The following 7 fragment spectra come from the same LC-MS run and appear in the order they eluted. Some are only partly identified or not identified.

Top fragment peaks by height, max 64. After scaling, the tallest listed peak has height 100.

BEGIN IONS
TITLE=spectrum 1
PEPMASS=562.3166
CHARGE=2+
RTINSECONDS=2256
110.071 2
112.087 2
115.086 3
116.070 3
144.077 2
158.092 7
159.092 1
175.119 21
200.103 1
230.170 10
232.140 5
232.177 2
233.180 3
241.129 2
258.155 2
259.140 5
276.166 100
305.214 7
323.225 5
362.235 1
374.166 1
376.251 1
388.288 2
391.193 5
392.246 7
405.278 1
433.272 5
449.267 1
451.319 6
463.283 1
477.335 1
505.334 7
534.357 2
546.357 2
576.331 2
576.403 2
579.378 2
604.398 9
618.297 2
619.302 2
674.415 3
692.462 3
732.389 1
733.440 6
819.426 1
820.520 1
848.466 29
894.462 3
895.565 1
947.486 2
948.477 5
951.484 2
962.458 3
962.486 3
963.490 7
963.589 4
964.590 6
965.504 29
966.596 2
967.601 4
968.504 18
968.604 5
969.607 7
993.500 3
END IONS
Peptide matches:
1. [TMTpro]-SLVQ[Deamidated]DTR (confidence 99%)
Interpreted peaks: immonium R-NH3 at 112.087, y1-NH3 at 158.092, y1 at 175.119, y2-H2O at 258.155, y2-NH3 at 259.140, y2 at 276.166, cleaved tag at 305.214, y3-NH3 at 374.166, y3 at 391.193, b1 at 392.246, a2 at 477.335, b2 at 505.334, a3 at 576.403, b3 at 604.398, y5 at 619.302, y6 at 732.389, b4 at 733.440, b5 at 848.466

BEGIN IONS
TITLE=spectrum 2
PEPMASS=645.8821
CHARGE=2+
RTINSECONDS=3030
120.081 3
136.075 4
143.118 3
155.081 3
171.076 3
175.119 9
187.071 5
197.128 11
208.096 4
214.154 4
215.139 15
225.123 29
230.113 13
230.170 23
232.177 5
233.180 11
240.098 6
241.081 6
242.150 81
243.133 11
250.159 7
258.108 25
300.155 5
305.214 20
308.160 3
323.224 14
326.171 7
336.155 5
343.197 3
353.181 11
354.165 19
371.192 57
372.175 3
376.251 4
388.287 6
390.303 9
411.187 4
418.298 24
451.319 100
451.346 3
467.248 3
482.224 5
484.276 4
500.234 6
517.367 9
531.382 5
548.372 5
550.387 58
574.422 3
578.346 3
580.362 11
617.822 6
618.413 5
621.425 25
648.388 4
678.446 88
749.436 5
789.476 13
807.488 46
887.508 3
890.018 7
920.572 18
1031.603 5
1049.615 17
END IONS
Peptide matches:
1. LQELEGAVK[TMTpro] (confidence 99%)
Interpreted peaks: int(EG) at 187.071, a2 at 214.154, int(EL-CO) at 215.139, b2-NH3 at 225.123, int(QE-CO) at 230.113, int(QE-H2O) at 240.098, b2 at 242.150, int(EL) at 243.133, int(QE) at 258.108, int(LEG) at 300.155, cleaved tag at 305.214, a3 at 343.197, b3-H2O at 353.181, b3-NH3 at 354.165, b3 at 371.192, int(ELE) at 372.175, y1 at 451.319, b4-NH3 at 467.248, b4 at 484.276, int(QELE) at 500.234, y2 at 550.387, y3 at 621.425, y4 at 678.446, y5-H2O at 789.476, y5 at 807.488, y6 at 920.572, y7-H2O at 1031.603, y7 at 1049.615

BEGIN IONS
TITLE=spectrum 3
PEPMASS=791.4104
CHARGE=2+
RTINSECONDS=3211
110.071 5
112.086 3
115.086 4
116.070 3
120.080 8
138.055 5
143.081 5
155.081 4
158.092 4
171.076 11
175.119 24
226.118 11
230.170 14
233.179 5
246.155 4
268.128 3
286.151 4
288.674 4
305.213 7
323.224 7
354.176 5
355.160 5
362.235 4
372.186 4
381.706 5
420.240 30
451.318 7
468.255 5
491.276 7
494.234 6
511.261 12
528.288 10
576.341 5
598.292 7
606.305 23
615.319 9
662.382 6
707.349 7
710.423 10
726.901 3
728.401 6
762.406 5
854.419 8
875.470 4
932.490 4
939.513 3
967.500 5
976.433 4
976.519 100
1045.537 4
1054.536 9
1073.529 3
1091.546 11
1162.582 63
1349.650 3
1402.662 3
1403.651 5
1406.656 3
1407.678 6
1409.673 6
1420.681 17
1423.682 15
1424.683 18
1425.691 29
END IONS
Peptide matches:
1. [TMTpro]-N[Deamidated]AN[Deamidated]TFISPQQR (confidence 99%)
Interpreted peaks: immonium R-NH3 at 112.086, immonium F at 120.080, y1-NH3 at 158.092, y1 at 175.119, int(PQ) at 226.118, y2-NH3 at 286.151, cleaved tag at 305.213, int(PQQ) at 354.176, b1 at 420.240, b2 at 491.276, y4-NH3 at 511.261, y4 at 528.288, y5-NH3 at 598.292, b3 at 606.305, y5 at 615.319, b4 at 707.349, y6 at 728.401, b5 at 854.419, y7 at 875.470, a6 at 939.513, b6 at 967.500, y8 at 976.519, b7 at 1054.536, y9-H2O at 1073.529, y9 at 1091.546, y10 at 1162.582

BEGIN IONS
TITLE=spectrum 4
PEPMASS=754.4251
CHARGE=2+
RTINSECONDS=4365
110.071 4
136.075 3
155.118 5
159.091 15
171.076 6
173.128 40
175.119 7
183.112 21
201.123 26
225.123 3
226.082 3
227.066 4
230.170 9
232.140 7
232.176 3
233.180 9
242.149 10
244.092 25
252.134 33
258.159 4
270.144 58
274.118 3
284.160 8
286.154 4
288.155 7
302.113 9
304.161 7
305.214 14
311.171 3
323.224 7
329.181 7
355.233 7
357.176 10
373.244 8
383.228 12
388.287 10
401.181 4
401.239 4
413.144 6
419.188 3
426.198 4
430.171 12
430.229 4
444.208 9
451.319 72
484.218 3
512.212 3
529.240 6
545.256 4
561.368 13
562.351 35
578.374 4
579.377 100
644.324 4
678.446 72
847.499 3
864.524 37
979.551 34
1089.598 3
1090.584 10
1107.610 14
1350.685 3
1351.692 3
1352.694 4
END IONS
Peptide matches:
1. VTSIQDWVQK[TMTpro] (confidence 99%)
Interpreted peaks: immonium W at 159.091, a2 at 173.128, b2-H2O at 183.112, b2 at 201.123, int(IQ) at 242.149, int(QD) at 244.092, int(WV-CO) at 258.159, b3-H2O at 270.144, int(DW-CO) at 274.118, int(WV) at 286.154, b3 at 288.155, int(DW) at 302.113, cleaved tag at 305.214, int(SIQ-H2O) at 311.171, int(SIQ) at 329.181, int(IQD) at 357.176, a4 at 373.244, b4-H2O at 383.228, int(DWV) at 401.181, b4 at 401.239, int(QDW) at 430.171, int(TSIQ) at 430.229, int(SIQD) at 444.208, y1 at 451.319, int(QDWV) at 529.240, y2-H2O at 561.368, y2-NH3 at 562.351, y2 at 579.377, b6 at 644.324, y3 at 678.446, y4-NH3 at 847.499, y4 at 864.524, y5 at 979.551, y6-H2O at 1089.598, y6-NH3 at 1090.584, y6 at 1107.610

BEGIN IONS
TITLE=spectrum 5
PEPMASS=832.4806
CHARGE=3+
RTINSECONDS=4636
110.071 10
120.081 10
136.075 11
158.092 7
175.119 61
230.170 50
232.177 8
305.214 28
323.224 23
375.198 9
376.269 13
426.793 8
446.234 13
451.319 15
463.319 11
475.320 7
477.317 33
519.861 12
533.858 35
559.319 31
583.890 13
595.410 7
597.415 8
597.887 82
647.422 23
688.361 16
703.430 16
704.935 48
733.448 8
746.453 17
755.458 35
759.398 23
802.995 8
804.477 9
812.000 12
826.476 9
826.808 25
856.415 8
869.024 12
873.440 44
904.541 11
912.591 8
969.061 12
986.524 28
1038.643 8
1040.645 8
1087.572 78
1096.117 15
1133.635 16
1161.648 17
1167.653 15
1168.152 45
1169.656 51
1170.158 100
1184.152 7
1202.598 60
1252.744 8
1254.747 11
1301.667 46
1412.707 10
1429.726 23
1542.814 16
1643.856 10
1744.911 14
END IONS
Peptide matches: no peptide assigned

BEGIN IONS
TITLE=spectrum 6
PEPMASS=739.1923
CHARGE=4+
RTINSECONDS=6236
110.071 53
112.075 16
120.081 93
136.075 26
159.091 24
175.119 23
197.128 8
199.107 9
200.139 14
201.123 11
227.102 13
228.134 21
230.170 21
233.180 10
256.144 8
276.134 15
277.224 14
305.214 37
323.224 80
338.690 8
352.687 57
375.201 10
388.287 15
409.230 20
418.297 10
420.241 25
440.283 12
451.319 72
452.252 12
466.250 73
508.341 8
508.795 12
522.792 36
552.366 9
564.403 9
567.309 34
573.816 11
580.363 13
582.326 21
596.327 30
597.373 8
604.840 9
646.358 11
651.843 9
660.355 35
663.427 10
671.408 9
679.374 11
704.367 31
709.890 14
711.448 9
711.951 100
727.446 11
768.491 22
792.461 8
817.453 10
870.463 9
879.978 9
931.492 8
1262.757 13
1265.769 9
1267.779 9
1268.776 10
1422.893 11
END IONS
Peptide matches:
1. [TMTpro]-DFHINLFQVLPWLK[TMTpro]E[Methyl]K[TMTpro] (confidence 30%)
Interpreted peaks: immonium H at 110.071, immonium F at 120.081, immonium W at 159.091, int(IN-CO) at 200.139, int(IN) at 228.134, int(FQ) at 276.134, cleaved tag at 305.214, b3++ at 352.687, int(NLF) at 375.201, b4++ at 409.230, b1 at 420.241, y1 at 451.319, b5++ at 466.250, b6++ at 522.792, b2 at 567.309, b7++ at 596.327, b8-NH3++ at 651.843, b8++ at 660.355, y5++ at 663.427, b3 at 704.367, b9++ at 709.890, y6++ at 711.951, y7++ at 768.491, b4 at 817.453, b5 at 931.492, y6 at 1422.893

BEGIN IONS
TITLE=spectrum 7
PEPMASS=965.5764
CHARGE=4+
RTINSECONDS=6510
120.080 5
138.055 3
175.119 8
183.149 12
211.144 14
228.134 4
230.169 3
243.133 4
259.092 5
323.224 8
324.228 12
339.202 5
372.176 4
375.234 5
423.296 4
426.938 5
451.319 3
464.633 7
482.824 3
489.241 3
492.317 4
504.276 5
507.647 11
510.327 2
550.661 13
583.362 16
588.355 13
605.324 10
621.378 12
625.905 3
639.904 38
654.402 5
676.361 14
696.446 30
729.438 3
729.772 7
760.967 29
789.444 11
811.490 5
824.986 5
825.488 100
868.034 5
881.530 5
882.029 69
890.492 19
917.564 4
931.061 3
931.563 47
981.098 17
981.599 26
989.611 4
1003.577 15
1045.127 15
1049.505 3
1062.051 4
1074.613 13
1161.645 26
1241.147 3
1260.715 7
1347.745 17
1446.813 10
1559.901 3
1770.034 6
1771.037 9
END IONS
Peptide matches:
1. [TMTpro]-K[TMTpro]GGISNILEELVVQPLLVSVSALTLATETVR picked at isotope +1 (confidence 99%)
Interpreted peaks: y1 at 175.119, int(PL-CO) at 183.149, int(PL) at 211.144, int(NI) at 228.134, int(LE) at 243.133, int(EE) at 259.092, int(PLL) at 324.228, int(QPL) at 339.202, int(LEE) at 372.176, y3 at 375.234, int(PLLV) at 423.296, b4++ at 482.824, y4 at 504.276, int(PLLVS) at 510.327, b6++ at 583.362, y5 at 605.324, b7++ at 639.904, y6 at 676.361, b8++ at 696.446, b9++ at 760.967, y7 at 789.444, b10++ at 825.488, b11++ at 882.029, y8 at 890.492, b12++ at 931.563, b13++ at 981.098, b13++ isotope at 981.599, y9 at 1003.577, b14++ at 1045.127, y10 at 1074.613, y11 at 1161.645, y12 at 1260.715, y13 at 1347.745, y14 at 1446.813, y15 at 1559.901, y17 at 1770.034, y17 isotope at 1771.037

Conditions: Sample source (organism): Homo sapiens. The protease used was trypsin. Instrument used: Orbitrap Exploris 480. Fragmentation used: HCD.